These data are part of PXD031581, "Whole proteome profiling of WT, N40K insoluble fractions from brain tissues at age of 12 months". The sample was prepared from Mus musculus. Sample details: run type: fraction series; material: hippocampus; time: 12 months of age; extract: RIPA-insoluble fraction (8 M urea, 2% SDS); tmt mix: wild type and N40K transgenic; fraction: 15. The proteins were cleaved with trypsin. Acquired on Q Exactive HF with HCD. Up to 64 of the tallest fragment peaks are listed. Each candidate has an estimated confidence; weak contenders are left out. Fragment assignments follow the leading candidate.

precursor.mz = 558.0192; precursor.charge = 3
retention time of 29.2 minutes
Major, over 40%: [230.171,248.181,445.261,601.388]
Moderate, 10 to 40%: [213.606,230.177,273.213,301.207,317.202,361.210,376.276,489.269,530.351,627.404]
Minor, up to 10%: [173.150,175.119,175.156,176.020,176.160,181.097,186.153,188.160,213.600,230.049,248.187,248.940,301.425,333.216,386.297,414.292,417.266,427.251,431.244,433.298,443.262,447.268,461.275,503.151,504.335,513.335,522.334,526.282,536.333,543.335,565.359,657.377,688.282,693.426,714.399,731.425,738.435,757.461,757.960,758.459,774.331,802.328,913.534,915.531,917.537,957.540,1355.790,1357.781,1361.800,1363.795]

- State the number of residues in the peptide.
  Peptide length = 9 residues.

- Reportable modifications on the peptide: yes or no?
  Affirmative: a TMT 6/10/11-plex tag on the N-terminus, a TMT 6/10/11-plex tag on K6 and a TMT 6/10/11-plex tag on K9.

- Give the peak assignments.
  376.276 y1 +K(tmt); 504.335 y2 +Q; 601.388 y3 +P; 565.359 y6++ +NGK(tmt); 301.207 b1 +(tmt)-A; 414.292 b2 +L; 543.335 b3 +E; 657.377 b4 +N; 714.399 b5 +G; 536.333 b6++ +K(tmt); 273.213 a1; 386.297 a2; 230.171 tag ion

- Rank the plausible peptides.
  (tmt)-ALENGK(tmt)PQK(tmt) (confidence 0.99)

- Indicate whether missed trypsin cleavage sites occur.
  None present.